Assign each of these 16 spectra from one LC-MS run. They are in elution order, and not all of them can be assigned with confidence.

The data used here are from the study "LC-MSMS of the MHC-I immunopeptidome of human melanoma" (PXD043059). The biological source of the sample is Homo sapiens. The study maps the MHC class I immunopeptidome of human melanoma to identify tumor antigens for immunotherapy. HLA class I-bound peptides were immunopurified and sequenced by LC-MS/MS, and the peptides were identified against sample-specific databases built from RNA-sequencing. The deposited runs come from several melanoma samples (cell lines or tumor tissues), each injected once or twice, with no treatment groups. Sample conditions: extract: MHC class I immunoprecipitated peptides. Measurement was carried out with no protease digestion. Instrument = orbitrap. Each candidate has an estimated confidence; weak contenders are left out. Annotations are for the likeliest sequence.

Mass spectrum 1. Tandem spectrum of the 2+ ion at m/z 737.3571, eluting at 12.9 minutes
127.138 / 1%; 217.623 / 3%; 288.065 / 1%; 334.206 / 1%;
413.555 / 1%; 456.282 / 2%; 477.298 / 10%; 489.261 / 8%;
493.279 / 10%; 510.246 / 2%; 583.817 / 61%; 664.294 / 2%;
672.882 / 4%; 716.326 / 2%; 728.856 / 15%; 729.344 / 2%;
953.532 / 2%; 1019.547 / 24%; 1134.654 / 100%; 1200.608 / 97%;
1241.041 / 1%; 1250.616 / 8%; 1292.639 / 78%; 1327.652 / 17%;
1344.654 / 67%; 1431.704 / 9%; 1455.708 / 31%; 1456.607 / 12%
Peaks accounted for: no ion series assigned
Potential peptides: no peptide assigned

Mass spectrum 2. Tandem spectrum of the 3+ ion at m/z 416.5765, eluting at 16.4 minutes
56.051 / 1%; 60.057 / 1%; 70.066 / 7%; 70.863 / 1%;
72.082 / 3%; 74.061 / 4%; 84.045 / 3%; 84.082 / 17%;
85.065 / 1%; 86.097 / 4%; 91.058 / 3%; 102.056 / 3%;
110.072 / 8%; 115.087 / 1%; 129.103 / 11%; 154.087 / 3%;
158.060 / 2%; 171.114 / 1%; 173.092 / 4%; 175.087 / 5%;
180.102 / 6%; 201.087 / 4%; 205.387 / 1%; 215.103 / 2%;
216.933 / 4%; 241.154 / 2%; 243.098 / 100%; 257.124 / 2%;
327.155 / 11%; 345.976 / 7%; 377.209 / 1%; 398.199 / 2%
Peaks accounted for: no ion series assigned
Potential peptides: unidentified

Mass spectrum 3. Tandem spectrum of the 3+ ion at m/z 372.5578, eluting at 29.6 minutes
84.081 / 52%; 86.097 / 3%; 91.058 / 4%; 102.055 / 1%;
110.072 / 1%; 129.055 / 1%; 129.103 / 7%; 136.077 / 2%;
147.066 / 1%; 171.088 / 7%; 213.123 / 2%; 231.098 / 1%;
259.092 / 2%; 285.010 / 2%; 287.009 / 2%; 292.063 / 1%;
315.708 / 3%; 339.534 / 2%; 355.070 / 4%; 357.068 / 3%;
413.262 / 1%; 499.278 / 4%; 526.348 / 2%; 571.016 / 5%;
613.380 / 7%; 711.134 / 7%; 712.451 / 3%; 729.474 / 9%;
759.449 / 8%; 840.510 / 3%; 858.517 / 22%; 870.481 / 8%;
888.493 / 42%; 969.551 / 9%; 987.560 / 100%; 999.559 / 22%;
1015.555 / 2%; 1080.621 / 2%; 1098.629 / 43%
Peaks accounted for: 84.081 = imm. K-17, 86.097 = imm. L/I, 102.055 = imm. E, 231.098 = internal-EE-28, 259.092 = internal-EE, 315.708 = y5^2+, 413.262 = y3-17, 526.348 = y4-17, 613.380 = y5-17, 712.451 = y6-17, 729.474 = y6, 840.510 = y7-18, 858.517 = y7, 969.551 = y8-18, 987.560 = y8
Potential peptides:
1. KEEVSLRRV: 0.98
Mods: none
Formula: C47H86N16O15
Error: +5.1 ppm
Taxon: Homo sapiens

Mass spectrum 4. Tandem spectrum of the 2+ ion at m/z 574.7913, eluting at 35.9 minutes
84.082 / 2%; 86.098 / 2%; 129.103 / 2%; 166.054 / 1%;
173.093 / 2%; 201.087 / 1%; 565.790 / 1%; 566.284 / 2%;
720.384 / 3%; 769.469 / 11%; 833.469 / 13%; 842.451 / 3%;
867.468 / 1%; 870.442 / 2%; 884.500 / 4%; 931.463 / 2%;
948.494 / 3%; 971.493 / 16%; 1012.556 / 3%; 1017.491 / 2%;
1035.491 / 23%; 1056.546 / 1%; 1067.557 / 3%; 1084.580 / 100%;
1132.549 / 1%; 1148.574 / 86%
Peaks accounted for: 86.098 = imm. L/I, 173.093 = a2, 201.087 = b2, 565.790 = parent-18^2+, 566.284 = parent-17^2+, 720.384 = y5, 769.469 = y6-64, 833.469 = y6, 842.451 = a7, 870.442 = b7, 884.500 = y7-64, 931.463 = y7-17, 948.494 = y7, 1148.574 = parent
Potential peptides:
1. AEDLRREM[+15.9949]I: 0.90
Mods: oxidation on M8
Formula: C46H81N15O17S
Error: +2.2 ppm
Taxon: Homo sapiens

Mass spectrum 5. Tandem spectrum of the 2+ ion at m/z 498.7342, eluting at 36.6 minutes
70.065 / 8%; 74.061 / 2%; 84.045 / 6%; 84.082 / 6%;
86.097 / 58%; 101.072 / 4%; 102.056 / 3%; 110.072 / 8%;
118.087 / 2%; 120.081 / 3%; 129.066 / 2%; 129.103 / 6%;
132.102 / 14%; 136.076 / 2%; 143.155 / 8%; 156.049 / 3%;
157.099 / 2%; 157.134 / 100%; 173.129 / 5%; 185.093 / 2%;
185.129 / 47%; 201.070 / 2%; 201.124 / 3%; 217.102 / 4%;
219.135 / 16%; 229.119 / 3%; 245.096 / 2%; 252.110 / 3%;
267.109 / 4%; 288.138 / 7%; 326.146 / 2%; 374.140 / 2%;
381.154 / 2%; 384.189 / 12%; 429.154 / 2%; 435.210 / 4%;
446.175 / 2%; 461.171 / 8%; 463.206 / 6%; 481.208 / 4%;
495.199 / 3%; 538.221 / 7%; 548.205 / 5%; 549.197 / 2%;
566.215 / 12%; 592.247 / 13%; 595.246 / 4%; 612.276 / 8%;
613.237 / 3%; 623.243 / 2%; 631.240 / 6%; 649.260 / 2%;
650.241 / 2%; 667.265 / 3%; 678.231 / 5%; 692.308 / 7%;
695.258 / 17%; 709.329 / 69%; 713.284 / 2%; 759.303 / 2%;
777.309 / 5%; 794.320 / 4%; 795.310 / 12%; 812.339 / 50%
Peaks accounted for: 70.065 = imm. P, 84.045 = imm. E-18, 86.097 = imm. L/I, 102.056 = imm. E, 110.072 = imm. H, 118.087 = y1, 157.134 = a2, 185.129 = b2, 201.070 = internal-CP, 217.102 = internal-IC, 229.119 = y2-18, 252.110 = internal-NH, 267.109 = internal-HE, 288.138 = b3, 326.146 = internal-PNN, 381.154 = internal-NHE, 384.189 = y3, 429.154 = internal-CPNN, 463.206 = internal-PNNH, 481.208 = y4-17, 495.199 = internal-NNHE, 592.247 = internal-PNNHE, 595.246 = y5-17, 612.276 = y5, 692.308 = y6-17, 709.329 = y6, 794.320 = y7-18, 795.310 = y7-17, 812.339 = y7
Potential peptides:
1. AICPNNHEV: 0.95
Mods: none
Formula: C41H65N13O14S
Error: +4.4 ppm
Taxon: Homo sapiens

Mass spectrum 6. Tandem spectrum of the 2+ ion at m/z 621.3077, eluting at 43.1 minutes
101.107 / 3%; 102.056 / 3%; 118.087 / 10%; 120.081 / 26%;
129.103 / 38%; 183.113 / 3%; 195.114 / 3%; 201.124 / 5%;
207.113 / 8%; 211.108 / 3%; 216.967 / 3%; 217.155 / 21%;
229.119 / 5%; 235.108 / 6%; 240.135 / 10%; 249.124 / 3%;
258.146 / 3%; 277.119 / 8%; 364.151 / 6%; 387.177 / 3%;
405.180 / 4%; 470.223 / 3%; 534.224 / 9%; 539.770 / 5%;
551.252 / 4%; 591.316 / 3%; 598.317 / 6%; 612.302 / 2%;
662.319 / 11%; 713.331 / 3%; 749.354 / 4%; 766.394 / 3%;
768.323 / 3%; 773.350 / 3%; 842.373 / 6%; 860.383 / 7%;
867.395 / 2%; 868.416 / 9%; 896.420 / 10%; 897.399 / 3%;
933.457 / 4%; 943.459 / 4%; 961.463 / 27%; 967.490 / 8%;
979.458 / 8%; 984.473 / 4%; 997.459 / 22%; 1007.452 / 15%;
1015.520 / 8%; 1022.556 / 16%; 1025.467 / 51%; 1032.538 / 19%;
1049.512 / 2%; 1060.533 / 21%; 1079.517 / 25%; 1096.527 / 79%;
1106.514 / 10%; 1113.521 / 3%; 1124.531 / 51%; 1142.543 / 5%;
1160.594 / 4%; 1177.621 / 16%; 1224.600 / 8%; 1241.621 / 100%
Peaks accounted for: 101.107 = a1, 102.056 = imm. E, 118.087 = y1, 120.081 = imm. F, 217.155 = y2, 240.135 = b2-18, 258.146 = b2, 364.151 = internal-SFE, 405.180 = b3, 470.223 = b4-64, 534.224 = b4, 598.317 = b5-64, 612.302 = parent-18^2+, 662.319 = b5, 749.354 = b6, 896.420 = b7, 961.463 = b8-64, 984.473 = y8, 1007.452 = b8-18, 1025.467 = b8, 1049.512 = y9-64, 1060.533 = b9-64, 1106.514 = b9-18, 1113.521 = y9, 1124.531 = b9
Potential peptides:
1. KEM[+15.9949]EKSFEVV: 0.99
Mods: oxidation on M3
Formula: C54H88N12O19S
Error: -0.1 ppm
Taxon: Homo sapiens

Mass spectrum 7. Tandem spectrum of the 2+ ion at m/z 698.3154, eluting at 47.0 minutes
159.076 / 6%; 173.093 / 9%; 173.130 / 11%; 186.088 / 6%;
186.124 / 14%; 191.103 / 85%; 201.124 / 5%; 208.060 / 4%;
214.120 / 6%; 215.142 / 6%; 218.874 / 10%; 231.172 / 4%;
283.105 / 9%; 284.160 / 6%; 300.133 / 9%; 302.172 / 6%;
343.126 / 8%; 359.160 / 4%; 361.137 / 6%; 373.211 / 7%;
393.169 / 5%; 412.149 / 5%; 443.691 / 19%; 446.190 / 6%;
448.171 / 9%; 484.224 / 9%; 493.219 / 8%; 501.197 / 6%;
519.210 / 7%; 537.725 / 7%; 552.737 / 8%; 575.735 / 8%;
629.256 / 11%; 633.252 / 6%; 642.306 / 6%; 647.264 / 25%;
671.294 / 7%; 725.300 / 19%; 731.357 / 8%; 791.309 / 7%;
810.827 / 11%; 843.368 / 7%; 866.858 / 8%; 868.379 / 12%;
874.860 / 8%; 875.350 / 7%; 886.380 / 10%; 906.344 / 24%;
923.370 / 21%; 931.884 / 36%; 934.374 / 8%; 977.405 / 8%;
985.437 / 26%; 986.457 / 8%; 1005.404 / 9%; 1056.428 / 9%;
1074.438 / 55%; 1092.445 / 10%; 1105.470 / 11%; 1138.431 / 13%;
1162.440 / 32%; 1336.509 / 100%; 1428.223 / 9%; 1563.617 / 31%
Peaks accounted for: 159.076 = b2, 173.093 = y2-18, 191.103 = y2, 284.160 = internal-SLT-18, 302.172 = internal-SLT, 343.126 = b4-18, 361.137 = b4, 373.211 = y4-18, 448.171 = b5, 501.197 = b6-18, 519.210 = b6, 629.256 = b7-18, 647.264 = b7, 731.357 = y8-18, 791.309 = b9, 906.344 = b10, 1005.404 = b11, 1074.438 = b12-18, 1092.445 = b12
Potential peptides:
1. ASSDSAQGSDVSLTA: 0.99
Mods: none
Formula: C54H90N16O27
Error: +0.1 ppm
Taxon: Homo sapiens

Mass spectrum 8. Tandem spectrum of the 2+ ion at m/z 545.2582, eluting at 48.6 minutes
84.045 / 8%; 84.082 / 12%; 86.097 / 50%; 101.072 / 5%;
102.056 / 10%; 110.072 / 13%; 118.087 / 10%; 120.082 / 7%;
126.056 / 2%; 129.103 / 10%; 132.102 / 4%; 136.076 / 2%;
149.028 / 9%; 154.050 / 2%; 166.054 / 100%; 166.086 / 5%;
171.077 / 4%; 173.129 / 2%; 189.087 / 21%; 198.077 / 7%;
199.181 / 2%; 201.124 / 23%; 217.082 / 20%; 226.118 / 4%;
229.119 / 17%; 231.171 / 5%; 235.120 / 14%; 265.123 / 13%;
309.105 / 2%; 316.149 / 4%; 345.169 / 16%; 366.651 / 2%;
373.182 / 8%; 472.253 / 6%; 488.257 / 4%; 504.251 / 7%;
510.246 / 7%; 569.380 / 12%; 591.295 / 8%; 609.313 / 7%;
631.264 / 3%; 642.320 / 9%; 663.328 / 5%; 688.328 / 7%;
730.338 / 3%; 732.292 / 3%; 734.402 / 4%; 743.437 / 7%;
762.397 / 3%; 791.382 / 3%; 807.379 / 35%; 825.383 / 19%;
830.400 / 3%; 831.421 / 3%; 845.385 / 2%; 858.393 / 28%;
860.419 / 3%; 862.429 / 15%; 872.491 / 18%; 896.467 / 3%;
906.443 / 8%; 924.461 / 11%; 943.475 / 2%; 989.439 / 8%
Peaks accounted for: 84.045 = imm. Q-17, 101.072 = imm. Q, 102.056 = y1-64, 110.072 = imm. H, 120.082 = imm. F, 166.054 = y1, 201.124 = y2-64, 235.120 = b2, 265.123 = y2, 316.149 = y3-64, 345.169 = b3-18, 472.253 = internal-PQFV, 510.246 = b4, 591.295 = b5-18, 609.313 = b5, 688.328 = internal-PQFVTD, 807.379 = b7-18, 825.383 = b7, 896.467 = a8, 906.443 = b8-18, 924.461 = b8
Potential peptides:
1. HPQFVTDVM[+15.9949]: 0.85
Mods: oxidation on M9
Formula: C48H72N12O15S
Error: +5.3 ppm
Taxon: Homo sapiens

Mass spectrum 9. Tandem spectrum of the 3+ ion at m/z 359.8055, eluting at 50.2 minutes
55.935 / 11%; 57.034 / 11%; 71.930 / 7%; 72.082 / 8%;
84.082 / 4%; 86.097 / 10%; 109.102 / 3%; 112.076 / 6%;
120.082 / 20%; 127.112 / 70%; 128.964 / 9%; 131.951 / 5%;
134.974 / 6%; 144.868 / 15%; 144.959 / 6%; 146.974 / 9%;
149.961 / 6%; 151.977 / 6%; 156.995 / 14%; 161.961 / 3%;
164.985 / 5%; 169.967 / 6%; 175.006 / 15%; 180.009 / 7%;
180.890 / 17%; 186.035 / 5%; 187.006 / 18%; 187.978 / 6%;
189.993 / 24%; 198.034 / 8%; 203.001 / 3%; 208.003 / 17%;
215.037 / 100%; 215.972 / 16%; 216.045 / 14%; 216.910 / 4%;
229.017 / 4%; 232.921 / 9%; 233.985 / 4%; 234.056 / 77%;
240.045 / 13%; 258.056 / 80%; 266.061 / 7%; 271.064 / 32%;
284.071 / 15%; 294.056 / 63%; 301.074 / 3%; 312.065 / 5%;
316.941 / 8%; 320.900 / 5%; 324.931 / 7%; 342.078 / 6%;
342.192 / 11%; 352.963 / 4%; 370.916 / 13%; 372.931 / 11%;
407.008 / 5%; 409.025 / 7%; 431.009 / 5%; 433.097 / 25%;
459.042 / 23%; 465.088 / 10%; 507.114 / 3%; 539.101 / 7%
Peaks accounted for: no ion series assigned
Potential peptides: unknown

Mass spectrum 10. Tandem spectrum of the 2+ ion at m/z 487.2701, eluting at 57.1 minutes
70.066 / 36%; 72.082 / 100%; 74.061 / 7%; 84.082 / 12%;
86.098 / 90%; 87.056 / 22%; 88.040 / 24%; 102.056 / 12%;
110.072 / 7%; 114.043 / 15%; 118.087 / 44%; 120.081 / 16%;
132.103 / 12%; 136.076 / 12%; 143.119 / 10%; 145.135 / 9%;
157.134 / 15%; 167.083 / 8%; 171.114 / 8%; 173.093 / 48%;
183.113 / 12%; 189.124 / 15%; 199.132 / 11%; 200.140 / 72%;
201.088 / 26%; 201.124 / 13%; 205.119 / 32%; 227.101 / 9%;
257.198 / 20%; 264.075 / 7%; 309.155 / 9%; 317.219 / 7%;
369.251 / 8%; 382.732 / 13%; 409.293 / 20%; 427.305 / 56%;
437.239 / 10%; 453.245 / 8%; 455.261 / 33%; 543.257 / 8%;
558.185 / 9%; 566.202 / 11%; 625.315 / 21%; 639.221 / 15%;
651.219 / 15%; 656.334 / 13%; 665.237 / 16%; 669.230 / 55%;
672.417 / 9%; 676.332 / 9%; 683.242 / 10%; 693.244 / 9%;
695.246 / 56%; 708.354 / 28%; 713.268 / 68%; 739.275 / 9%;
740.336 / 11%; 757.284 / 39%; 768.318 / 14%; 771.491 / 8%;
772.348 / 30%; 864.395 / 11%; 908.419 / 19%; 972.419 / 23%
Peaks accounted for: no ion series assigned
Potential peptides: unknown

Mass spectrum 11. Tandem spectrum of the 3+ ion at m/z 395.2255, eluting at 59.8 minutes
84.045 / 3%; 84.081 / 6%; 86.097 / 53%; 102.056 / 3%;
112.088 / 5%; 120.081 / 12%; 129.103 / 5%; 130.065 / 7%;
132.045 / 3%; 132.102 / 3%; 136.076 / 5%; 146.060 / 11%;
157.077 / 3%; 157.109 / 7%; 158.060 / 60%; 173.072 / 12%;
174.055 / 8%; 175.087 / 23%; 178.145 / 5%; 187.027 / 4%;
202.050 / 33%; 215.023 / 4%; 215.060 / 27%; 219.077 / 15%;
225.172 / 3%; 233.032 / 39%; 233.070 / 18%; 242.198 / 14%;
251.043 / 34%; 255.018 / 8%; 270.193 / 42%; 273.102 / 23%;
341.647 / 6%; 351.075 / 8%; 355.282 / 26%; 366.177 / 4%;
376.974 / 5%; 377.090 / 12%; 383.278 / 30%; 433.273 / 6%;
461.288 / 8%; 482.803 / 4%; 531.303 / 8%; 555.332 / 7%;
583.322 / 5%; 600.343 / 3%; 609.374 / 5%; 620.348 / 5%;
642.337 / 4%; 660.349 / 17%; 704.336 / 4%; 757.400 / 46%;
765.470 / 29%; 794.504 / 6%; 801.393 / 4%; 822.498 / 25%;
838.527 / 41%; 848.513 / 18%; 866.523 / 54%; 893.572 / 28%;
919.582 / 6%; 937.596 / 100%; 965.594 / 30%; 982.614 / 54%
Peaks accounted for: no ion series assigned
Potential peptides: no reliable match

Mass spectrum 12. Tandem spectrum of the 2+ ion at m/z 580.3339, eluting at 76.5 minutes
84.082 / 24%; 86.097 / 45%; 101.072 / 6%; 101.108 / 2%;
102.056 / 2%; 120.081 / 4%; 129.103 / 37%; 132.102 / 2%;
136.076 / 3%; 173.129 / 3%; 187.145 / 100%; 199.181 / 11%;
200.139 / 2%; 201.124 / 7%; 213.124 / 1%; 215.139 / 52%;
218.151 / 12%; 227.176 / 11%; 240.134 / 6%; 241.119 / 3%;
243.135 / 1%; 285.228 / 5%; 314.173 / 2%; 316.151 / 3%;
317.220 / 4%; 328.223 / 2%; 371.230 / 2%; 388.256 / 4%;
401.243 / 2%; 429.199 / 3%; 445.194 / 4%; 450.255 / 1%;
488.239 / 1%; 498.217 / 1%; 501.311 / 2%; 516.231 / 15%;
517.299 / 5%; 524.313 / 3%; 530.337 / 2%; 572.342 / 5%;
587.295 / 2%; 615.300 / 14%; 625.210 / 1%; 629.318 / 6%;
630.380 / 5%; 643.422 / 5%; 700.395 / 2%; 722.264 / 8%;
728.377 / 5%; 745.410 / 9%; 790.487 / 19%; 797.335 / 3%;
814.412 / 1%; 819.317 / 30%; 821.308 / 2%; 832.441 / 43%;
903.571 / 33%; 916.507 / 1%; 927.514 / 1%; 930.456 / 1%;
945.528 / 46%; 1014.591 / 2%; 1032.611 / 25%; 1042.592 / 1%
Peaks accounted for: 84.082 = imm. K-17, 86.097 = imm. L/I, 101.108 = imm. K, 102.056 = imm. E, 187.145 = a2, 199.181 = internal-LI-28, 200.139 = y2-18, 201.124 = y2-17, 215.139 = b2, 218.151 = y2, 227.176 = internal-LI, 243.135 = internal-IE, 314.173 = internal-IEA, 316.151 = internal-ISD, 317.220 = y3, 328.223 = b3, 371.230 = y4-17, 388.256 = y4, 429.199 = internal-DIEA, 445.194 = internal-SDIE, 517.299 = y5, 630.380 = y6, 728.377 = y7-17, 745.410 = y7, 832.441 = y8, 927.514 = y9-18, 945.528 = y9
Potential peptides:
1. TLISDIEAVKA: 0.99
Mods: none
Formula: C51H90N12O18
Error: +3.1 ppm
Taxon: Homo sapiens

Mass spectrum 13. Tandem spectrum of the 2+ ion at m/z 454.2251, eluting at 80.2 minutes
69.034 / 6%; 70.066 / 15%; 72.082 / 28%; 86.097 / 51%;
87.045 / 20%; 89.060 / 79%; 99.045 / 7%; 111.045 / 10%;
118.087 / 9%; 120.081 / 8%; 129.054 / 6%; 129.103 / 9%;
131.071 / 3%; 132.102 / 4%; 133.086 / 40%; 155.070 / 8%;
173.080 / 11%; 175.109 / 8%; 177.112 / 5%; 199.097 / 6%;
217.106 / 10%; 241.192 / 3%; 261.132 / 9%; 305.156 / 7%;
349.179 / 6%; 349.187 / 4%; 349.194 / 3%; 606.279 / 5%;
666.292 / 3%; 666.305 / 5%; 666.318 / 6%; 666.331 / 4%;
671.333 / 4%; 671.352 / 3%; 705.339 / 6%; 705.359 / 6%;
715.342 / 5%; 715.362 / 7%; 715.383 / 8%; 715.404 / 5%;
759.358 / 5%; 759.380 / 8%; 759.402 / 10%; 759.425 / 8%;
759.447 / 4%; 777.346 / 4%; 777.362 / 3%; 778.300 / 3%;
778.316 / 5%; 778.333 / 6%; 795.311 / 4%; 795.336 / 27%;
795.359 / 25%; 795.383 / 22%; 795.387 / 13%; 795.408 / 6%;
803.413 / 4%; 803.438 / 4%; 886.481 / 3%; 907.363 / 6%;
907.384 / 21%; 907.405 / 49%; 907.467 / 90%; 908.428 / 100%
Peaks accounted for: no ion series assigned
Potential peptides: unknown

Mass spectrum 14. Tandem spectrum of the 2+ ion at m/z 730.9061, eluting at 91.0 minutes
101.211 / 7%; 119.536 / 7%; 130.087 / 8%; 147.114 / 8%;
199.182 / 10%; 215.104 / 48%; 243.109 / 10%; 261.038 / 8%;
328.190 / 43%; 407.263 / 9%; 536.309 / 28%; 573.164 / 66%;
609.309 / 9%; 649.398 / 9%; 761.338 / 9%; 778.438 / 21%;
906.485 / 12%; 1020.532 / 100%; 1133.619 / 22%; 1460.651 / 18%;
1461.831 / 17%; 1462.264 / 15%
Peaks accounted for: 130.087 = y1-17, 147.114 = y1, 215.104 = b2, 243.109 = internal-NQ, 328.190 = b3, 407.263 = y3, 536.309 = y4, 649.398 = y5, 778.438 = y6, 906.485 = y7, 1020.532 = y8, 1133.619 = y9
Potential peptides:
1. VDLLNQEIEFLK: 0.99
Mods: none
Formula: C67H109N15O21
Error: +3.7 ppm
Taxon: Homo sapiens

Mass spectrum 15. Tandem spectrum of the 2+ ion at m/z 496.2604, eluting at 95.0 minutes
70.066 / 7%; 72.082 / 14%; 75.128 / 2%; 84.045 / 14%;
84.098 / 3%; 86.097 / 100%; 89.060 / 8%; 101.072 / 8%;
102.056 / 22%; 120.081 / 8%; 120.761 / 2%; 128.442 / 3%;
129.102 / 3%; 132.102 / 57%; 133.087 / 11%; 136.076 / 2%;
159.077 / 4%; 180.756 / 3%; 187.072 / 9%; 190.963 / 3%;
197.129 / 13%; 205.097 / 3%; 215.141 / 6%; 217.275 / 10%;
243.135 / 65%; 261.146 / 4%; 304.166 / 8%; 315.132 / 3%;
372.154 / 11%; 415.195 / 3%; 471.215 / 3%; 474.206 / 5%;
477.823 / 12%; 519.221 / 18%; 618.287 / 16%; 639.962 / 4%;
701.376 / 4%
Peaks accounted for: 72.082 = imm. V, 84.045 = imm. E-18, 86.097 = imm. L/I, 101.072 = imm. Q, 102.056 = imm. E, 120.081 = imm. F, 132.102 = y1, 159.077 = a2, 187.072 = b2, 205.097 = internal-GF, 243.135 = y2-18, 261.146 = y2, 304.166 = internal-GFV, 315.132 = b3, 372.154 = b4, 519.221 = b5, 618.287 = b6
Potential peptides:
1. DAQGFVIEL: 0.98
Mods: none
Formula: C45H70N10O15
Error: +4.1 ppm
Taxon: Homo sapiens

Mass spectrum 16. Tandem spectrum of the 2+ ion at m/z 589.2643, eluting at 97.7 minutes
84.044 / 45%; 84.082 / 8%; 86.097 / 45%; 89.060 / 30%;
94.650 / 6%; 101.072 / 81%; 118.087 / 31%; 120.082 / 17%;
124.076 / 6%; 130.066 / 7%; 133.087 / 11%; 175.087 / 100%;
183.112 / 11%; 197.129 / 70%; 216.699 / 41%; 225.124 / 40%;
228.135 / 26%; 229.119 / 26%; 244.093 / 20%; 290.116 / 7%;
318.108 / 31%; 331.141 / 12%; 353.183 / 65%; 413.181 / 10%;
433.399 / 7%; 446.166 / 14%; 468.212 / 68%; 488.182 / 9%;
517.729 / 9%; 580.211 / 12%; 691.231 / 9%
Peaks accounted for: no ion series assigned
Potential peptides: no confident match